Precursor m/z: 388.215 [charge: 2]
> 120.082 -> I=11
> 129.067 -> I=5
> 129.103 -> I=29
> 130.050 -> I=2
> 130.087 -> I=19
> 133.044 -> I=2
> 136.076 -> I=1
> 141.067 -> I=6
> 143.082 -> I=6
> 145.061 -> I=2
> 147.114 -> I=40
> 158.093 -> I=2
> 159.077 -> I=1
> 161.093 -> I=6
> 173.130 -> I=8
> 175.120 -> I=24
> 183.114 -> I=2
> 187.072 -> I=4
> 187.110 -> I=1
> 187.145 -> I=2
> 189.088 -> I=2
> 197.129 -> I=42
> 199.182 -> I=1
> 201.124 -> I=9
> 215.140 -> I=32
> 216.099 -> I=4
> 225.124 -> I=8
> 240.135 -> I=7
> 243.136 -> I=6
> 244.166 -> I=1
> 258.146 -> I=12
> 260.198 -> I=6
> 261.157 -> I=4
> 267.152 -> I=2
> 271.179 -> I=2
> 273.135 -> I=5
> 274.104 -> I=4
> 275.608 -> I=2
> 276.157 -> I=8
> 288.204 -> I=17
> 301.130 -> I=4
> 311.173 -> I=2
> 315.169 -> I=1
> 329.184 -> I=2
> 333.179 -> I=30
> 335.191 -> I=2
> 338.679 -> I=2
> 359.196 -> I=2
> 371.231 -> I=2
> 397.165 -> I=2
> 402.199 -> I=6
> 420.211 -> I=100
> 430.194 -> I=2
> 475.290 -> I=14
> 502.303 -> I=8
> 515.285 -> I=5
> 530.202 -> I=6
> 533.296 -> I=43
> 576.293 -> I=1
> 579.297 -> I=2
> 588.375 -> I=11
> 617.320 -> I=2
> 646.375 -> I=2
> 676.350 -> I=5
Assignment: ELLSGEK
Estimated confidence: highly likely
Elemental formula: C33H58N8O13; Theoretical neutral mass: 774.4123 Da; Intensity explained: 62%; Cleavages seen: 6 of 6; Neutral mass: 774.415 Da
Peak assignments: 420.211 -> y4, 533.296 -> y5, 147.114 -> y1, 215.140 -> a2, 333.179 -> y3, 129.103 -> y1-H2O, 130.087 -> y1-NH3, 258.146 -> y2-H2O, 201.124 -> internal LS, 276.157 -> y2, 225.124 -> b2-H2O, 173.130 -> internal LS-CO, 243.136 -> b2, 402.199 -> y4-H2O, 515.285 -> y5-H2O, 274.104 -> internal SGE, 187.072 -> internal GE, 267.152 -> y5 2+, 145.061 -> internal SG, 646.375 -> y6, 183.114 -> internal LS-H2O, 371.231 -> internal LLSG, 159.077 -> internal GE-CO, 315.169 -> y3-H2O

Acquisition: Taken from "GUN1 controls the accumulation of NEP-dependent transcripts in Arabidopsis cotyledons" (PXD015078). Sample: Arabidopsis thaliana. Enzyme: trypsin. The instrument used was Q Exactive.